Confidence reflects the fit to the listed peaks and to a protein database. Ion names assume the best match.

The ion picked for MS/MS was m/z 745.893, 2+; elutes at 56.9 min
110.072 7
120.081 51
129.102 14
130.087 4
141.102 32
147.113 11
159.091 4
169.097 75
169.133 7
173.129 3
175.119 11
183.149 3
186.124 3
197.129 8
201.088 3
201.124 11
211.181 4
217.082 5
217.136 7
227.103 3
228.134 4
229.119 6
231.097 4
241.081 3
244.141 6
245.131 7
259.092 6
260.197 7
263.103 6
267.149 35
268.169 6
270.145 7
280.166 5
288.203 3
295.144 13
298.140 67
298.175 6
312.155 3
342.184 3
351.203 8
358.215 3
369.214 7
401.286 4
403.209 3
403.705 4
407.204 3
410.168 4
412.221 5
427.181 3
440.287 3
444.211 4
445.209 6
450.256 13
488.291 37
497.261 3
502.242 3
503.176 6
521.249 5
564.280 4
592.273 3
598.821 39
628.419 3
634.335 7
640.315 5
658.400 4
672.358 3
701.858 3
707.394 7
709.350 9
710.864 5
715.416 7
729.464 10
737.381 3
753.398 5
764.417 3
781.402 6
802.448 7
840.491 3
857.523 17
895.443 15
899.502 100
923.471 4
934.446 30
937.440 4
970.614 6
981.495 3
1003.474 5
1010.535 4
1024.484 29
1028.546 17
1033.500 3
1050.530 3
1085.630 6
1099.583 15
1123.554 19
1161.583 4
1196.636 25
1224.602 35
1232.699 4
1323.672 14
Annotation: 147.11 is y1 +K, 260.20 is y2 +I, 488.29 is y4 +PM, 658.40 is y6 +GL, 715.42 is y7 +G, 358.22 is y7^2+, 802.45 is y8 +S, 899.50 is y9 +P, 450.26 is y9^2+, 1028.55 is y10 +E, 1099.58 is y11 +A, 1196.64 is y12 +P, 598.82 is y12^2+, 672.36 is y13^2+ +F, 295.14 is b2 +FF, 592.27 is b5 +PAE, 129.10 is y1-H2O, 130.09 is y1-NH3, 1010.54 is y10-H2O, 267.15 is a2, 564.28 is a5, 737.38 is prec-NH3^2+, 228.13 is internal-GGL, 268.17 is internal-GLP, 298.14 is internal-PAE, 342.18 is internal-LPM, 412.22 is internal-PSGGL, 445.21 is internal-FPAE, 120.08 is immonium F
Proposed sequence: FFPAEPSGGLPMIK
P(correct): 0.99
Elemental formula: C71H107N15O18S | Calculated mass: 1489.7639 Da | Explained intensity: 47% | Bonds covered: 11 of 13 | Species: Photorhabdus laumondii | Neutral mass: 1489.771 Da | Residues whose order the peaks leave open: G9-L10, P11-M12

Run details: Sample: Photorhabdus laumondii. Digest: trypsin. Measured on Q Exactive.